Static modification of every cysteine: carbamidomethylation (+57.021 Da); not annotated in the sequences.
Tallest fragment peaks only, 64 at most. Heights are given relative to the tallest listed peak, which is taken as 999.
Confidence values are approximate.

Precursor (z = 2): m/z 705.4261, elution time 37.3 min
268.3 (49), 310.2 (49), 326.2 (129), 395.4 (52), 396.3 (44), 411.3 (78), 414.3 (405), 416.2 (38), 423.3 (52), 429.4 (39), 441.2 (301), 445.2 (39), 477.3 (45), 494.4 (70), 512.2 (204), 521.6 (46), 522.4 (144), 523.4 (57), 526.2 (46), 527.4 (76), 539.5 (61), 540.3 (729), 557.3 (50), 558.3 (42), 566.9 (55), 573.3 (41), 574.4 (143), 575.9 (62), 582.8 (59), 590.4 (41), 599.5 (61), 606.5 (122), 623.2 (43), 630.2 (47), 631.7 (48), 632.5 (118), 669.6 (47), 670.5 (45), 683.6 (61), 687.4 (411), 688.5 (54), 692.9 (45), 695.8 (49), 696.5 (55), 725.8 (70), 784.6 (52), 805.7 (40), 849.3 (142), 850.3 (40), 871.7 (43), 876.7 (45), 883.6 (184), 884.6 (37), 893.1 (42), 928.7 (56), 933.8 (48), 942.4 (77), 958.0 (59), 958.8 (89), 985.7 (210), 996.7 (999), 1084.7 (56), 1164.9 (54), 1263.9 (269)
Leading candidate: VILVGGSTRIPAVQ, near certain
Modified residues: none; Formula: C63H112N18O18; Calculated monoisotopic mass: 1408.8402 Da; Matched intensity: 44%; Neutral mass: 1408.838 Da; Peptide ends: one end was not made by the enzyme; Residues the ladder does not order: V1-I2, P11-A12
Fragment annotation:
y4+	414.3
y5+ +I	527.4
y6+ +R	683.6
y7+ +T	784.6
y8+ +S	871.7
y9+ +G	928.7
y10+ +G	985.7
y11+ +V	1084.7
y12++ +L	599.5
b3+ +VIL	326.2
b6+ +VGG	539.5
b9+ +STR	883.6
b10+ +I	996.7
b12+ +PA	1164.9
b13+ +V	1263.9
b13++	632.5
b6-NH3+	522.4
b6-NH3+ isotope	523.4
b9+ isotope	884.6

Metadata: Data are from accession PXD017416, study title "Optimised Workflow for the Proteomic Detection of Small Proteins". The biological source of the sample is Bacillus subtilis subsp. subtilis str. 168. The protein sample was treated with trypsin for digestion. The technique used to fragment the peptides was CID. MS2 resolution: low (0.5 m/z tolerance).